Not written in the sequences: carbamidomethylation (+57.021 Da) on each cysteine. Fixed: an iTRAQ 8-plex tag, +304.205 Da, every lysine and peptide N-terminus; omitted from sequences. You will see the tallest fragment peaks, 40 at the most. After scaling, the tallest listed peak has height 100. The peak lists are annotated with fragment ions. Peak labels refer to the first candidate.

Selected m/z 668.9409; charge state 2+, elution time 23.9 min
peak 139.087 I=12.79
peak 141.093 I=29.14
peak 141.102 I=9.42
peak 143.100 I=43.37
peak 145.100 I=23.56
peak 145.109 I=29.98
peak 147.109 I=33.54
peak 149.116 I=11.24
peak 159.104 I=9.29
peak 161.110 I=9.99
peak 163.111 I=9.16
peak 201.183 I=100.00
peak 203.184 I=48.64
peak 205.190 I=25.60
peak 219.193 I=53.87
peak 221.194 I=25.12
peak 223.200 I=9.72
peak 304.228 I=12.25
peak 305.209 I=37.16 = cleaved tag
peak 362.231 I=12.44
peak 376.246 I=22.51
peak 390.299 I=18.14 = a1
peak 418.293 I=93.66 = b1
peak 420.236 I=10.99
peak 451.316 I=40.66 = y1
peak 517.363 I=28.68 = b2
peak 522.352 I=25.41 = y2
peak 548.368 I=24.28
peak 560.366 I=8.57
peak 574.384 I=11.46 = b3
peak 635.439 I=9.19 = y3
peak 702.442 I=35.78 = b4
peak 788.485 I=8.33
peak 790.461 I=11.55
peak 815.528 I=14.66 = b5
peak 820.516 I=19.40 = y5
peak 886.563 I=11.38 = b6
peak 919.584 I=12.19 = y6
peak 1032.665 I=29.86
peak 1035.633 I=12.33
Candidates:
#1 LVGQIAK (prob. 70%)
#2 LVGQLAK (prob. 30%)
Neutral mass: 1335.867 Da

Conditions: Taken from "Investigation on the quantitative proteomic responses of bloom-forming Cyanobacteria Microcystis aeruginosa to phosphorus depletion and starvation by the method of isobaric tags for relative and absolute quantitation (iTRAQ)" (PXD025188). Sample: Microcystis aeruginosa. Conditions of this sample: strain: FACHB-905; material: cells; medium: BG-11 with varied phosphorus; time: 7 days; mixed conditions: phosphorus 5.4 mg/L (2 replicates), 0.054 mg/L (3 replicates), 0 mg/L (3 replicates); fraction: SCX fraction 7. The protease used was trypsin. Peptides were fragmented with HCD and the spectra were recorded on Q Exactive HF.